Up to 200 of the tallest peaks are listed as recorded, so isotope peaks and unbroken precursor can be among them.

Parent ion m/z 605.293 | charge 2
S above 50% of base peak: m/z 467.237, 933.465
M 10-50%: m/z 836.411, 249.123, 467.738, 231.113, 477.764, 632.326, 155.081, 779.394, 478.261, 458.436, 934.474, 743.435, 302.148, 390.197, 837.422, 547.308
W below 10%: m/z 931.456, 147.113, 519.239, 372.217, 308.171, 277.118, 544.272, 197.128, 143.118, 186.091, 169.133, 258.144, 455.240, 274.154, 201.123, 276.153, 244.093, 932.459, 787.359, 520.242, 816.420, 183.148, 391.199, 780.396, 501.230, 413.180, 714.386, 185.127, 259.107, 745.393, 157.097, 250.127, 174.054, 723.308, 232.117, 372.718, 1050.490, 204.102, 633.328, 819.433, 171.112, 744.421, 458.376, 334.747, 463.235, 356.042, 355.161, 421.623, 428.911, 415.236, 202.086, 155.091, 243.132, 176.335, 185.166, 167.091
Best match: EFPGFLENQ(deam)K 95%
Modified residues: deamidation on Q9
Elemental formula: C56H80N12O18
Calculated monoisotopic mass: 1208.5714 Da
Explained intensity: 67%
Backbone bonds with an ion: 8 of 9
Source protein: Protein S100-A10 (S100A10, P60903)
Measured neutral mass: 1208.571 Da
Residues whose order the peaks leave open: E1-F2
Peak identities:
- 147.113: y1
- 276.153: y2
- 390.197: y3
- 519.239: y4
- 632.326: y5
- 779.394: y6
- 836.411: y7
- 933.465: y8
- 467.237: y8^2
- 277.118: b2
- 258.144: y2-18
- 501.230: y4-18
- 259.107: b2-18
- 413.180: b4-18
- 249.123: a2
- 155.081: int. PG
- 243.132: int. LE
- 244.093: int. EN
- 302.148: int. FPG
- 415.236: int. PGFL
- 544.272: int. PGFLE
- 250.127: a2 M+1
- 391.199: y3 M+1
- 467.738: y8^2 M+1
- 520.242: y4 M+1
- 633.328: y5 M+1
- 780.396: y6 M+1
- 837.422: y7 M+1
- 934.474: y8 M+1

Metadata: The sample was taken from Homo sapiens. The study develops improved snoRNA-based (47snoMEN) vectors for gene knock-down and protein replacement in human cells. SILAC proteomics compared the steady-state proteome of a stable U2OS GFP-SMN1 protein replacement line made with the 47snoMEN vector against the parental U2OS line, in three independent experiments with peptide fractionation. Sample details: strain: U2OS; material: whole cell lysate; method: SILAC (light vs heavy arginine), Q Exactive Top10 DDA. enzyme=trypsin. Fragmentation mode: HCD.